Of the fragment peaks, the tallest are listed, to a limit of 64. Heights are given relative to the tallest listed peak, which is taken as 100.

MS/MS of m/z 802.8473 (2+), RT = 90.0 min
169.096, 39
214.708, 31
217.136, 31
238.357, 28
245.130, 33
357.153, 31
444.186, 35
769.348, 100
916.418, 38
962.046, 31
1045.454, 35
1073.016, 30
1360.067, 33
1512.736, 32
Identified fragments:
- 169.096: int PA
- 217.136: a2
- 245.130: b2
- 357.153: y3
- 444.186: y4
- 769.348: y7
- 916.418: y8
- 1045.454: y9
Shortlist:
* FPAEDEFPDLSSHN (90%)
Monoisotopic mass: 1603.6791 Da | Precursor mass error: +0.6 ppm | Share of listed intensity explained: 65% | Protein match: Creatine kinase B-type (Ckb, Q04447) | Position in protein: 14-27 | Measured neutral mass: 1603.680 Da | Peptide ends: one end was not made by the enzyme | Stretches of unproven order: F1-P2, A3-D5, P8-L10, S12-N14

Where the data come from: The origin of the sample is Mus musculus. Enzyme used for proteolysis: trypsin. Measured on Orbitrap Exploris 480 (HCD).